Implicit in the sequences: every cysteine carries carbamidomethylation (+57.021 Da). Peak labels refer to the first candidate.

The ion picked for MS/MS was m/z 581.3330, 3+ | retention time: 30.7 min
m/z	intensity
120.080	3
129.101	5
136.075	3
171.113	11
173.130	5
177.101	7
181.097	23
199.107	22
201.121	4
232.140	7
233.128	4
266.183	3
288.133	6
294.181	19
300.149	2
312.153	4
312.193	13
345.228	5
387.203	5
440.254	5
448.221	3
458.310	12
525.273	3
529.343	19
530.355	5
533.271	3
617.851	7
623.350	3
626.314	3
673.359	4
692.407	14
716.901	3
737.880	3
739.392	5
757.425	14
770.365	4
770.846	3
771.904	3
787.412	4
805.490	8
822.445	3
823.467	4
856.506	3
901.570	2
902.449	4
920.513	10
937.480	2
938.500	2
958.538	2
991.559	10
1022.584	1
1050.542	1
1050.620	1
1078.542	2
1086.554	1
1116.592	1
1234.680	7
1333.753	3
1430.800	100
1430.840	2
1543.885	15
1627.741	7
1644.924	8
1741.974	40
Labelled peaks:
1430.800 → y13
181.097 → b2-H2O
199.107 → b2
294.181 → b3-H2O
529.343 → y5
1543.885 → y14
692.407 → y6
312.193 → b3
458.310 → y4
171.113 → a2
920.513 → y8
991.559 → y9
805.490 → y7
1644.924 → y15
1234.680 → y11
232.140 → y2
617.851 → y11++
345.228 → y3
440.254 → internal PVDK
623.350 → b6
136.075 → Imm-Y
626.314 → internal PVDKAD
1333.753 → y12
Best match: PTIPVDKADLYALLGR (near certain)
PTMs: none | Molecular formula: C80H132N20O23 | Precursor error: -0.1 ppm | Intensity explained: 64% | Bonds covered: 14 of 15 | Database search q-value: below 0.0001

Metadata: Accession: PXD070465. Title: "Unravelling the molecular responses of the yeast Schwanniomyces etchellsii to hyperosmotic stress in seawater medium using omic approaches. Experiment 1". Sample details: organism: Schwanniomyces etchellsii; strain: CECT 11406; material: yeast cells. Protein digestion was performed with trypsin. Source instrument: TripleTOF 6600+.